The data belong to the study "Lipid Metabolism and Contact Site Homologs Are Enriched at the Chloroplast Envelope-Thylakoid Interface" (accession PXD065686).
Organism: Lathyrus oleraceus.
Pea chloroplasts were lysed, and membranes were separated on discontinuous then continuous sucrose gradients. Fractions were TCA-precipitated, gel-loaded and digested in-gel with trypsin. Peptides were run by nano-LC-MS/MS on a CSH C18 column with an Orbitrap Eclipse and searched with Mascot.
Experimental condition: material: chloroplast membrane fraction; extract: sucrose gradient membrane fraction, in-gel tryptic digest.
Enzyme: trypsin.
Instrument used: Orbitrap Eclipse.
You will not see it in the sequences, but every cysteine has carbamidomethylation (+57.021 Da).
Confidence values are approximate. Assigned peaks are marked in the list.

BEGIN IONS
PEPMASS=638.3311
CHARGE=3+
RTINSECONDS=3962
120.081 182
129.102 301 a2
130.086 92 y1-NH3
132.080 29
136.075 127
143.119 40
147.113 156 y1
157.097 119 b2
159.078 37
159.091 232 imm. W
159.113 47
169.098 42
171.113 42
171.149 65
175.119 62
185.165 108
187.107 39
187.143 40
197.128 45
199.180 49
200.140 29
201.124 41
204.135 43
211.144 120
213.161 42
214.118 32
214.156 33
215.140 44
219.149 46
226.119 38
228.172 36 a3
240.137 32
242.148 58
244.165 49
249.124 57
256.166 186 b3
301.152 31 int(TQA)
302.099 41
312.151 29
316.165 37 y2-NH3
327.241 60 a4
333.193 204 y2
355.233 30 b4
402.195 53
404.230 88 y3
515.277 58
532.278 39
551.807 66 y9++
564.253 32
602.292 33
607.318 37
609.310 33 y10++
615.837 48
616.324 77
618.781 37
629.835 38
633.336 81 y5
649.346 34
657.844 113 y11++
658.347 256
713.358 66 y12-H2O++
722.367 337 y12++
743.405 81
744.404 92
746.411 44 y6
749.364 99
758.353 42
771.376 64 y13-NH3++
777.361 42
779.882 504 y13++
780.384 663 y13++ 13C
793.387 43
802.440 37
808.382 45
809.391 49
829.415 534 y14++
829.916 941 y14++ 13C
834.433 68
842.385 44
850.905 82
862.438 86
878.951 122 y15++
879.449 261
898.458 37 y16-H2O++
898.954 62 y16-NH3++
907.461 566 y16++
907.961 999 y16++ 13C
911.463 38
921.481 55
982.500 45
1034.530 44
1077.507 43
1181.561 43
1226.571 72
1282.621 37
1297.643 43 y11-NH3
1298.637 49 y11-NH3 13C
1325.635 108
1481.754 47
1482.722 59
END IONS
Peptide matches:
1. VGVVDEPDREALTQAWK 99%
Elemental formula: C84H133N23O28
Calculated mass: 1911.9690 Da
Precursor error: +1.3 ppm
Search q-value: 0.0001
Protein match: Bifunctional monothiol glutaredoxin-S16 (KIW84_076692, A0A9D4VYI3)
Species: Pisum sativum